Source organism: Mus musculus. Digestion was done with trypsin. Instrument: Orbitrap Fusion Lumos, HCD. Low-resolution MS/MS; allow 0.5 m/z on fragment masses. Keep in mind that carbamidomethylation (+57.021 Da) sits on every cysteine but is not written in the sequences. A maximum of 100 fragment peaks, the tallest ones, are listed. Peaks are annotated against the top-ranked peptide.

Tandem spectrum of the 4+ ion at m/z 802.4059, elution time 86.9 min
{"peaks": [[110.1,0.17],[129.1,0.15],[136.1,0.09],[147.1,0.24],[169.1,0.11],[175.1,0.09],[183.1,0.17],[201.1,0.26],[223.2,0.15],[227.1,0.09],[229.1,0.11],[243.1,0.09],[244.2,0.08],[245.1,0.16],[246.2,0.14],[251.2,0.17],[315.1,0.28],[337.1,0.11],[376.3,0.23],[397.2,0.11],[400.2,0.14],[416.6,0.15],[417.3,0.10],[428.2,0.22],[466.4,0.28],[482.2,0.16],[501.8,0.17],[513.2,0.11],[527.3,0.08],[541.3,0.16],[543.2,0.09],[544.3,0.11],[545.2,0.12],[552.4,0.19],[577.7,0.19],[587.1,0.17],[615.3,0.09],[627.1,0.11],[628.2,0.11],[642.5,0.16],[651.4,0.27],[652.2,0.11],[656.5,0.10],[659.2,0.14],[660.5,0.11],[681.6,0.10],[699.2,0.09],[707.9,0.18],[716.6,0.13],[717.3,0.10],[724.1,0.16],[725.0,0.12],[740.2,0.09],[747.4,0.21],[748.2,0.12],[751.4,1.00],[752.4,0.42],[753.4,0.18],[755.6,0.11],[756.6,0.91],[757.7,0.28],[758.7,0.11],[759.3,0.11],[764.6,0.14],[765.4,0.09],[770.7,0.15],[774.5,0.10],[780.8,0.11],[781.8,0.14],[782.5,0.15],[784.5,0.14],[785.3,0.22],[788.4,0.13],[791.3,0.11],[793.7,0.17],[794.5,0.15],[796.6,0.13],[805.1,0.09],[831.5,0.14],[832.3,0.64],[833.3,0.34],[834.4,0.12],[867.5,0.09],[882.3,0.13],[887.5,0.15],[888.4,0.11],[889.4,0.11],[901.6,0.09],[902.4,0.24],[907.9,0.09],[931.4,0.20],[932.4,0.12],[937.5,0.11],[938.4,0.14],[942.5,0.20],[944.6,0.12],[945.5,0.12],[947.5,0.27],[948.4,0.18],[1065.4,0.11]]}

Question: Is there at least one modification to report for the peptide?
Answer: No, none.

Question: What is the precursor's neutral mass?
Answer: In daltons, 3205.594, from (m/z − 1.00728) × 4.

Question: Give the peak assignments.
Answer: 175.1 = y1 | 482.2 = y4 | 751.4 = y7 | 947.5 = y9 | 781.8 = y15++ | 831.5 = y16++ | 545.2 = b5 | 832.3 = b8 | 466.4 = b9++ | 552.4 = b11++ | 129.1 = a1 | 931.4 = b9 or y27+++ | 110.1 = imm(H) | 752.4 = y7 M+1 | 833.3 = b8 M+1 | 948.4 = y9 M+1

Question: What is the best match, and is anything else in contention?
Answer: RTSAETADVATSELLVNQASTNPVPGDGLHR, very high, 99%